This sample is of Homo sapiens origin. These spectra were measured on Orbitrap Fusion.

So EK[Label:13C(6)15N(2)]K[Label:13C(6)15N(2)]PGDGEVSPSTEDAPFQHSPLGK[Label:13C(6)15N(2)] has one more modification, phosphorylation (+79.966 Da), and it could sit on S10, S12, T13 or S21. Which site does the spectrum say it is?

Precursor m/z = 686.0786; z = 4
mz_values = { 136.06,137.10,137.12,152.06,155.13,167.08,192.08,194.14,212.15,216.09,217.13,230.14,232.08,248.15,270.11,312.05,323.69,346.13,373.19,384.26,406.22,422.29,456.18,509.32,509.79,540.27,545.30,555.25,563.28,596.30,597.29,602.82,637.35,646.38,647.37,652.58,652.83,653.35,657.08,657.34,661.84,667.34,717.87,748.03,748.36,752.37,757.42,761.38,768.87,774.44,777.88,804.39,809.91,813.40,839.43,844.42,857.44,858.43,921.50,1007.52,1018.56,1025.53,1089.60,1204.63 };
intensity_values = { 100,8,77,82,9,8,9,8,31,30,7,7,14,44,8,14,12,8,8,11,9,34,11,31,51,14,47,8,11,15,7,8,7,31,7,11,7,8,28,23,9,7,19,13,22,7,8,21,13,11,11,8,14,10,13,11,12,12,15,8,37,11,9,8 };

The location is S10: EK[Label:13C(6)15N(2)]K[Label:13C(6)15N(2)]PGDGEVS[Phospho]PSTEDAPFQHSPLGK[Label:13C(6)15N(2)]. When tested against y15(3+) at 540.27, y14(2+) at 761.38 and y15(2+) at 809.91, the placement at S10 holds and the placement at S12 does not. A modification at S10 accounts for y13(2+) at 717.87, y14(2+) at 761.38 and y15(2+) at 809.91, whereas one at T13 does not. A modification at S10 accounts for y9(2+) at 509.79, y10(2+) at 545.30 and y9 at 1018.56, whereas one at S21 does not.

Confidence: 98%
Ion assignments:
ion	m/z
y1-H2O	137.12
y1	155.13
y2-H2O	194.14
y2	212.15
b2-H2O	248.15
internal PGD	270.11
y6(2+)	323.69
internal TED	346.13
internal PFQ	373.19
b3-H2O	384.26
internal K[Label:13C(6)15N(2)]PGD	406.22
y4	422.29
internal PGDGE	456.18
y5	509.32
y9(2+)	509.79
y15(3+)	540.27
y10(2+)	545.30
internal PGDGEV	555.25
internal PFQHS	597.29
y11(2+)	602.82
y6	646.38
y12(2+)	667.34
y13(2+)	717.87
y14-H2O(2+)	752.37
y7-NH3	757.42
y14(2+)	761.38
y7	774.44
b15-H3PO4(2+)	777.88
y15(2+)	809.91
b16-H3PO4(2+)	813.40
b8-H2O	839.43
y16-H3PO4(2+)	844.42
b8	857.44
y8	921.50
y9	1018.56
b10-H3PO4	1025.53
y10	1089.60
y11	1204.63